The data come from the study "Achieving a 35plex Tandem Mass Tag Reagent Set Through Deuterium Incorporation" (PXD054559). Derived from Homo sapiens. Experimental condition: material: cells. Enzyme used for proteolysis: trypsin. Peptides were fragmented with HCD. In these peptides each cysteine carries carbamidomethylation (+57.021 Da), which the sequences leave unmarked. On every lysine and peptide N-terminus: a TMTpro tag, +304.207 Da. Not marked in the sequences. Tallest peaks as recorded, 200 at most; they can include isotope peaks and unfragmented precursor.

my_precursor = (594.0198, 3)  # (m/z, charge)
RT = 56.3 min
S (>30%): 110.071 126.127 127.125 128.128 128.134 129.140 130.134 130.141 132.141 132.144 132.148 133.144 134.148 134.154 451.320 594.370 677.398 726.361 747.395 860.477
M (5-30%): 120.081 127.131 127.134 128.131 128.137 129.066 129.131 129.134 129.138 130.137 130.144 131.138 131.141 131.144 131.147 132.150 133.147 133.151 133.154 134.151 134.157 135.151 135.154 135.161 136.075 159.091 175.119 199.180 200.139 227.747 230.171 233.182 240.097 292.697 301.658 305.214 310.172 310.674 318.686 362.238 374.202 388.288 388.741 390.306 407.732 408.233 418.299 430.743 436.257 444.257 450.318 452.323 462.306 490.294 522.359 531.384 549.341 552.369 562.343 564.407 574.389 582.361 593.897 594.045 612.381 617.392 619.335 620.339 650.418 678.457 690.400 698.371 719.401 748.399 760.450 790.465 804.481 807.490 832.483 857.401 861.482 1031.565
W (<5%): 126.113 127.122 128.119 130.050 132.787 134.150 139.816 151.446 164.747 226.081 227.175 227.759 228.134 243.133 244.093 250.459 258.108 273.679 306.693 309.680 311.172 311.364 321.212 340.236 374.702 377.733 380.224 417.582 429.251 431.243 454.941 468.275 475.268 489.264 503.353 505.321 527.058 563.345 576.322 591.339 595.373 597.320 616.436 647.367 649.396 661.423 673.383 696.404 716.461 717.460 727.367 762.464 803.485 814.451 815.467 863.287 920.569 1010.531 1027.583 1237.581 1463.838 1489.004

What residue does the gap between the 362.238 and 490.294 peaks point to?
Difference 128.056, in line with glutamine (Q) (residue mass 128.059).

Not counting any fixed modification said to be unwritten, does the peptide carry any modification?
No, none.

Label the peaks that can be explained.
y1 = 451.320, y2 = 564.407, y3 = 678.457, y4 = 807.490, y5 = 920.569, b1 = 362.238, b2 = 490.294, b3 = 619.335, b4 = 747.395, b5 = 860.477, y3-NH3 = 661.423, y4-NH3 = 790.465, a2 = 462.306, a3 = 591.339, a4 = 719.401, a5 = 832.483, tag ion = 305.214, tag reporter = 126.127, tag reporter = 127.122, tag reporter = 127.125, tag reporter = 127.131, tag reporter = 127.134, tag reporter = 128.128, tag reporter = 128.131, tag reporter = 128.134, tag reporter = 128.137, tag reporter = 129.131, tag reporter = 129.134, tag reporter = 129.138, tag reporter = 129.140, tag reporter = 130.134, tag reporter = 130.137, tag reporter = 130.141, tag reporter = 130.144, tag reporter = 131.138, tag reporter = 131.141, tag reporter = 131.144, tag reporter = 131.147, tag reporter = 132.141, tag reporter = 132.144, tag reporter = 132.148, tag reporter = 132.150, tag reporter = 133.144, tag reporter = 133.147, tag reporter = 133.151, tag reporter = 133.154, tag reporter = 134.148, tag reporter = 134.150, tag reporter = 134.151, tag reporter = 134.154, tag reporter = 134.157, tag reporter = 135.151, tag reporter = 135.154, tag reporter = 135.161, y1 iso1 = 452.323, b3 iso1 = 620.339, b4 iso1 = 748.399, b5 iso1 = 861.482

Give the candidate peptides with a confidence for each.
{"GQEQLLENIK": 0.99}